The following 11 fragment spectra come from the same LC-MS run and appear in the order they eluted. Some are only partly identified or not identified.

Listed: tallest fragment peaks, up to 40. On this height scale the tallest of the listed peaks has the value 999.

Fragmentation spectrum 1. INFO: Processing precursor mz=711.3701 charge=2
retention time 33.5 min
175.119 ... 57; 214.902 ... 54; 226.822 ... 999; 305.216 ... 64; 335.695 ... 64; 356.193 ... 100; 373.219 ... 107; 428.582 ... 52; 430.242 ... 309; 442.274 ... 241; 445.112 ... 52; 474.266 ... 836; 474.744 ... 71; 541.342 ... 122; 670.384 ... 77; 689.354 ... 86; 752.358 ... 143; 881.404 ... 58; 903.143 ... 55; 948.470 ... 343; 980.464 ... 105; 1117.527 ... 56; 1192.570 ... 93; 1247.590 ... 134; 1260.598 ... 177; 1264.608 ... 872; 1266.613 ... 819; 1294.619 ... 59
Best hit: (tmtpro)-HVEYDTPTR
Estimated probability: 0.99
Molecular formula: C56[13C]7H97N15[15N]2O20
Theoretical neutral mass: 1420.7271 Da
Bond coverage: 6 of 8
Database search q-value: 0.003
Residues the ladder does not order: Y4-D5, P7-T8
Fragment assignments: y1 +R at 175.12, y3 +PT at 373.22, y4 +T at 474.27, y6 +YD at 752.36, y7 +E at 881.40, y8 +V at 980.46, b1 +(tmtpro)-H at 442.27, b2 +V at 541.34, b3 +E at 670.38, b5 +YD at 948.47, b5++ at 474.74, y3-NH3 at 356.19, whole tag at 305.22

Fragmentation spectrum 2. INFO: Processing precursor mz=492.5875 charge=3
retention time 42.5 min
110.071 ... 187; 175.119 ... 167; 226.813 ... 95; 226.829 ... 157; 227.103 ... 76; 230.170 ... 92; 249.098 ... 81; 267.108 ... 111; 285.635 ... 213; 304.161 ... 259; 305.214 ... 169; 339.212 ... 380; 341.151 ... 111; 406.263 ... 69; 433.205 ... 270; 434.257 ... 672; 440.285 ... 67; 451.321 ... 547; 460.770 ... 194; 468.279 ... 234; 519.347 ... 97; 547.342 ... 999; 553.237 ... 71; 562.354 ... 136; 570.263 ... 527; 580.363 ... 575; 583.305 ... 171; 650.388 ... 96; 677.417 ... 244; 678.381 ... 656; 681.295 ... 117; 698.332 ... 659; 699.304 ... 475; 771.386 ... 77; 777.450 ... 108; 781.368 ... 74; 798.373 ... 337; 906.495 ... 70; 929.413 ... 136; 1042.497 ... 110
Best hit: (tmtpro)-ELMVQ(deam)HEER
Estimated probability: 0.99
Molecular formula: C56[13C]7H103N15[15N]2O21S
Theoretical neutral mass: 1474.7411 Da
Bond coverage: 8 of 8
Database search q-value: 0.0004
Residues the ladder does not order: none
Fragment assignments: y1 +R at 175.12, y2 +E at 304.16, y3 +E at 433.21, y4 +H at 570.26, y4++ at 285.64, y5 +Q(deam) at 699.30, y6 +V at 798.37, y7 +M at 929.41, y8 +L at 1042.50, b1 +(tmtpro)-E at 434.26, b2 +L at 547.34, b3 +M at 678.38, b4 +V at 777.45, b5 +Q(deam) at 906.50, y4-NH3 at 553.24, y5-H2O at 681.30, y5-H2O++ at 341.15, a1 at 406.26, a2 at 519.35, a3 at 650.39, internal Q(deam)H at 267.11, imm H at 110.07, whole tag at 305.21

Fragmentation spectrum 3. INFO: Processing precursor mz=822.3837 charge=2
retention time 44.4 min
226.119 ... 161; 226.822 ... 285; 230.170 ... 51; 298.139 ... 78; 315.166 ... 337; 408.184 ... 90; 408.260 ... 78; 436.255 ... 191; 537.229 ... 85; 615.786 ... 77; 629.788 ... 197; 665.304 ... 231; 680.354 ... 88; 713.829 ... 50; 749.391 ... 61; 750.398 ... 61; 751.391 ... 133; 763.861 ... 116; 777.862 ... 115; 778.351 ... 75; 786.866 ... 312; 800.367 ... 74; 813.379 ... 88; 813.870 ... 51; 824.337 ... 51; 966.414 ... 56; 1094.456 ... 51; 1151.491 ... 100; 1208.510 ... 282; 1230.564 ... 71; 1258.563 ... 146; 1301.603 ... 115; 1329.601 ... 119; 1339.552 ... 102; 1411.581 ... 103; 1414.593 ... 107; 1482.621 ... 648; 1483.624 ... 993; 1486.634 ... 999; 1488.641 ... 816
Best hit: (tmtpro)-MGGGAAAGTEEAPQA + a sodium ion in place of a proton (+21.982 Da) (site open)
Estimated probability: 0.90
Fragment assignments: y3 +PQA at 315.17, y5 +E(na)A at 537.23, y8 +GTE at 824.34, y10 +AA at 966.41, y13 +GGA at 1151.49, y14 +G at 1208.51, b1 +(tmtpro)-M at 436.26, b6 at 749.39, b11 at 1258.56, b12 +A at 1329.60, y3-NH3 at 298.14, a1 at 408.26, a11 at 1230.56, a12 at 1301.60, prec-H2O++ at 813.38, prec-NH3++ at 813.87

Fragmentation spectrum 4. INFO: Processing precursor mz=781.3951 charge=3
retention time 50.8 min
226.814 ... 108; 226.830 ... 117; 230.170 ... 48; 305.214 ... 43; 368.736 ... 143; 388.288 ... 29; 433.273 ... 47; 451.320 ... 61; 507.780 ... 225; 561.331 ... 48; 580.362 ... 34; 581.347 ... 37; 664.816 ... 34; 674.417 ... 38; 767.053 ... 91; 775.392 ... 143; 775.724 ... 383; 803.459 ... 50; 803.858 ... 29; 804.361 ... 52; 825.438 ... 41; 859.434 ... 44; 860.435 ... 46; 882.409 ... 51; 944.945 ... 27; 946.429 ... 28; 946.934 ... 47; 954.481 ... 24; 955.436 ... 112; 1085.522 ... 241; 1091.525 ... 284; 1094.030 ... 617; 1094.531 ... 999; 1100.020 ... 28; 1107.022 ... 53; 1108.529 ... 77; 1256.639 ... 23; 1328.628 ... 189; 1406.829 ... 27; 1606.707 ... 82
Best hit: (tmtpro)-QQIEEATSDYDREK(tmtpro) with a sodium ion in place of a proton (+21.982 Da) (unlocalised)
Estimated probability: 0.90
Fragment assignments: y1 +K(tmtpro) at 451.32, y2 +E at 580.36, y3++ +R at 368.74, y5++ +YD at 507.78, b1 +(tmtpro)-Q at 433.27, b2 +Q at 561.33, b3 +I at 674.42, b4 +E at 803.46, b5 +E(na) at 954.48, b9 at 1328.63, b11 +YD at 1606.71, b13++ +RE at 946.43, prec-H2O+++ at 775.39, prec-NH3+++ at 775.72, whole tag at 305.21, b13++ isotope at 946.93

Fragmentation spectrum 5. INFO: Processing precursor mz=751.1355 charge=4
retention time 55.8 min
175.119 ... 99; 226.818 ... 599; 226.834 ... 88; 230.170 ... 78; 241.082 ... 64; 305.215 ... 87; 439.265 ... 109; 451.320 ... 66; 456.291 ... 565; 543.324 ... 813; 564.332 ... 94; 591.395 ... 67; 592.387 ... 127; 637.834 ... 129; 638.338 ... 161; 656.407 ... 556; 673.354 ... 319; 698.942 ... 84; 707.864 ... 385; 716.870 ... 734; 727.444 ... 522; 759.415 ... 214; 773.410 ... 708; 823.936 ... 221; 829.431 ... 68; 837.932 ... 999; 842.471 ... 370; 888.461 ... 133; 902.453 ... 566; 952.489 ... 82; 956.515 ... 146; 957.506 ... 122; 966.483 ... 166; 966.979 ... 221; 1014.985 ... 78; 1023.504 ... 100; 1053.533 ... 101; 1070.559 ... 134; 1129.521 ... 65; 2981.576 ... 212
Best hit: (tmtpro)-ASTPAQRQQ(deam)ASLEEQNNDALSPAIR at M+1
Estimated probability: 0.20
Close rivals: (tmtpro)-ASTPAQRQ(deam)QASLEEQNNDALSPAIR at M+1 [0.20]; (tmtpro)-ASTPAQRQQASLEEQ(deam)NNDALSPAIR at M+1 [0.20]; (tmtpro)-ASTPAQ(deam)RQQASLEEQNNDALSPAIR at M+1 [0.20]; anything else [0.20]
Fragment assignments (top candidate): y1 +R at 175.12, y4 +PAI at 456.29, y5 +S at 543.32, y6 +L at 656.41, y7 +A at 727.44, y8 +D at 842.47, y9 +N at 956.52, y10 +N at 1070.56, b3 +(tmtpro)-AST at 564.33, y4-NH3 at 439.27, y10-NH3 at 1053.53, b11-NH3++ at 707.86, whole tag at 305.22

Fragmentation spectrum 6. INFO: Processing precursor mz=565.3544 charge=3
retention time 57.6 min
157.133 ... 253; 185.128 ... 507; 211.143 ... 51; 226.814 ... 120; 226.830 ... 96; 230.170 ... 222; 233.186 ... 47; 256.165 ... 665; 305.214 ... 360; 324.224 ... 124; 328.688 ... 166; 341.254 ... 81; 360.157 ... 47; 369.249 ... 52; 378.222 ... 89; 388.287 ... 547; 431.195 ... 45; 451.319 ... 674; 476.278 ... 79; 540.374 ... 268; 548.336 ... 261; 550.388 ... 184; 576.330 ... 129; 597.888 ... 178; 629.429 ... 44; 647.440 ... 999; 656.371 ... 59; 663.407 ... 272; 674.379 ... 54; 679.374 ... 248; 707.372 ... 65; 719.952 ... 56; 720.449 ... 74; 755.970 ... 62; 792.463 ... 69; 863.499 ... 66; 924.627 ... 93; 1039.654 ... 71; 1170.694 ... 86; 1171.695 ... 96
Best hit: IAALMDK(tmtpro)PVK(tmtpro)
Estimated probability: 0.99
Molecular formula: C65[13C]14H138N14[15N]4O19S
Theoretical neutral mass: 1693.0457 Da
Bond coverage: 8 of 9
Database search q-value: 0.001
Residues the ladder does not order: I1-A2
Fragment assignments: y1 +K(tmtpro) at 451.32, y2 +V at 550.39, y3 +P at 647.44, y3++ at 324.22, y4++ +K(tmtpro) at 540.37, y5++ +D at 597.89, y6++ +M at 663.41, y7++ +L at 719.95, b2 +IA at 185.13, b3 +A at 256.17, b4 +L at 369.25, y3-H2O at 629.43, a2 at 157.13, a4 at 341.25, internal LMD at 360.16, internal ALMD at 431.20, internal DK(tmtpro) at 548.34, internal MDK(tmtpro) at 679.37, internal LMDK(tmtpro) at 792.46, whole tag at 305.21, y7++ isotope at 720.45

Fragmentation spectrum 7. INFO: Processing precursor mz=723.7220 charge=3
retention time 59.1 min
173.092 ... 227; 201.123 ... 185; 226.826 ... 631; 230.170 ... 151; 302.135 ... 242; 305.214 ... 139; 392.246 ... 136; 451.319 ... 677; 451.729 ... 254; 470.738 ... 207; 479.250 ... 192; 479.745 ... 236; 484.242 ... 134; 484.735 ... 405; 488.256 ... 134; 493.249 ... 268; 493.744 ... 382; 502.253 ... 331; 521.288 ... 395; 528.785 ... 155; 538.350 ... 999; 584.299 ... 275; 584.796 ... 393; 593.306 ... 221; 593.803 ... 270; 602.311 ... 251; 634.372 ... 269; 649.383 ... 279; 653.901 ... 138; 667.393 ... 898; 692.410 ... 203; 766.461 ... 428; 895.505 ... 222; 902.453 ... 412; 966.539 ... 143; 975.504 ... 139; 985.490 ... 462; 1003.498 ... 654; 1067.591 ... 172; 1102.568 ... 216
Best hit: (tmtpro)-SELD(-h2o)NGTVTAEVESK(tmtpro)
Estimated probability: 0.85
Close rivals: anything else [0.15]
Molecular formula: C80[13C]14H155N19[15N]4O34
Theoretical neutral mass: 2168.1458 Da
Bond coverage: 12 of 14
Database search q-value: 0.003
Residues the ladder does not order: D4-G6
Fragment assignments: y1 +K(tmtpro) at 451.32, y2 +S at 538.35, y3 +E at 667.39, y4 +V at 766.46, y5 +E at 895.51, y6 +A at 966.54, y7 +T at 1067.59, y14+++ at 593.31, b1 +(tmtpro)-S at 392.25, b2 +E at 521.29, b3 +L at 634.37, b6 +D(-h2o)NG at 902.45, b7 +T at 1003.50, b8 +V at 1102.57, y3-H2O at 649.38, b7-H2O at 985.49, a7 at 975.50, internal TA at 173.09, internal TV at 201.12, internal TAE at 302.14, whole tag at 305.21

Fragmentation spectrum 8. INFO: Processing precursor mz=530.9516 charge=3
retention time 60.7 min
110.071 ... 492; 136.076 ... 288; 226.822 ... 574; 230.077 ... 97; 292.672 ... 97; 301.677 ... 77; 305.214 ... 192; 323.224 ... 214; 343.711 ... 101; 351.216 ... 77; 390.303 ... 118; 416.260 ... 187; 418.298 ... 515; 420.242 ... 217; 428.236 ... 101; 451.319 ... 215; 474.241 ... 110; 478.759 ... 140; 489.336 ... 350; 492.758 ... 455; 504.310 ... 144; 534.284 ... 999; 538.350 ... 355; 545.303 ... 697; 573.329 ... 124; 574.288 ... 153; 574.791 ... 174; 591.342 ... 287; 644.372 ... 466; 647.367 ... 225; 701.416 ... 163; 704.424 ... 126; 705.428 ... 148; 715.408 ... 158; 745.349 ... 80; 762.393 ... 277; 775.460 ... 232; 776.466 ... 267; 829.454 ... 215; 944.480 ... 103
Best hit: (tmtpro)-N(deam)NLDNAVEQLR
Estimated probability: 0.95
Close rivals: (tmtpro)-NN(deam)LDNAVEQLR [0.05]
Molecular formula: C60[13C]7H112N18[15N]2O24
Theoretical neutral mass: 1589.8334 Da
Bond coverage: 8 of 10
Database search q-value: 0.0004
Residues the ladder does not order: Q9-R11
Fragment assignments (top candidate): y3 +QLR at 416.26, y4 +E at 545.30, y5 +V at 644.37, y6 +A at 715.41, y7 +N at 829.45, y8 +D at 944.48, b1 +(tmtpro)-N(deam) at 420.24, b2 +N at 534.28, b3 +L at 647.37, b4 +D at 762.39, whole tag at 305.21

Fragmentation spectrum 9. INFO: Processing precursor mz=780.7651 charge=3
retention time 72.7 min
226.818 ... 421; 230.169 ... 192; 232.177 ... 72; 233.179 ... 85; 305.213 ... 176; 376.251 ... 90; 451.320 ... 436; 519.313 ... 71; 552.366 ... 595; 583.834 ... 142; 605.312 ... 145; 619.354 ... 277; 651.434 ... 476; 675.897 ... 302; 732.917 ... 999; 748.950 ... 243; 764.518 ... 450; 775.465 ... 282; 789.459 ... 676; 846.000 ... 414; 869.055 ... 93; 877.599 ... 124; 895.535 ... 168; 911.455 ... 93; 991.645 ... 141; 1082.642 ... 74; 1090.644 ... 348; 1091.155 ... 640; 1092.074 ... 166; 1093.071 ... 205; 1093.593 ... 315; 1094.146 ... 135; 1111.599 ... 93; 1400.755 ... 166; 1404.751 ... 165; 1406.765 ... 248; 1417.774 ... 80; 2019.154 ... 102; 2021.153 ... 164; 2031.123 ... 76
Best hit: no confident match

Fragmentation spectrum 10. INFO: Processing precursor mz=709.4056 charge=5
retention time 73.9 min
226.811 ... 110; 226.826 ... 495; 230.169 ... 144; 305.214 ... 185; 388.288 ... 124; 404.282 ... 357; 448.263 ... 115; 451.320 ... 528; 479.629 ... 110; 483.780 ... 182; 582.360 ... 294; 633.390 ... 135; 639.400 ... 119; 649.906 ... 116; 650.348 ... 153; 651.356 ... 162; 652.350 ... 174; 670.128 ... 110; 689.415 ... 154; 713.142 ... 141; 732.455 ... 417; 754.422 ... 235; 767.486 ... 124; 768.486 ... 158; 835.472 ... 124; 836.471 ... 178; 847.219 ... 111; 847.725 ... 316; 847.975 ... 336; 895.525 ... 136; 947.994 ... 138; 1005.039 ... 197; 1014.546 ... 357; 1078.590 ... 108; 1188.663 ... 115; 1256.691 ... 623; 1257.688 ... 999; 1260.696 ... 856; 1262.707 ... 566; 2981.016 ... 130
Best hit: (tmtpro)-AAIEYAIANDRDSVTLVHK(tmtpro)GNIMK(tmtpro) at M+1
Estimated probability: 0.60
Close rivals: anything else [0.40]
Fragment assignments: y1 +K(tmtpro) at 451.32, y2 +M at 582.36, y6++ at 649.91, b4 at 689.42, b15++ at 947.99, whole tag at 305.21

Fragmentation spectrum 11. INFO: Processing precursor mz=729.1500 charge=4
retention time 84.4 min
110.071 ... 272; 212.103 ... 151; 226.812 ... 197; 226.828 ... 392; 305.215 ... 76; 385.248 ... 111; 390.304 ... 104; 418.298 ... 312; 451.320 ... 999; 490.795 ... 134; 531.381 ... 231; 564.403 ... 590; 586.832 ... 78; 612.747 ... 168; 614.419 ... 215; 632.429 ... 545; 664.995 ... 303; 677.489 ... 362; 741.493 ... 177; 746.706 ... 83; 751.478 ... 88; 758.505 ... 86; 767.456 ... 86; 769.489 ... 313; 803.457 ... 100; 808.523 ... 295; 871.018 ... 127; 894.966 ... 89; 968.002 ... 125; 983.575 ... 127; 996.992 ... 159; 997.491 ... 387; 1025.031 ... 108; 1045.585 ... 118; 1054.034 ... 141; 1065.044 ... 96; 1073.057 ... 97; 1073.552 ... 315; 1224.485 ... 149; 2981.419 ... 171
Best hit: (tmtpro)-IITHPNFNGNTLDNDIMLIK(tmtpro) + a sodium ion in place of a proton (+21.982 Da) (site open)
Estimated probability: 0.90
Fragment assignments: y1 +K(tmtpro) at 451.32, y2 +I at 564.40, y3 +L at 677.49, y4 +M at 808.52, y7++ +ND(na)I at 586.83, y16++ at 1073.06, b1 +(tmtpro)-I at 418.30, b2 +I at 531.38, b3 +T at 632.43, b4 +H at 769.49, b4++ at 385.25, b6++ +PN at 490.80, b15++ at 996.99, b3-H2O at 614.42, b4-H2O at 751.48, a1 at 390.30, a4 at 741.49, internal PN at 212.10, imm H at 110.07, whole tag at 305.22

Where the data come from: Proteins were subjected to digestion with trypsin. MS instrument: Orbitrap Fusion Lumos.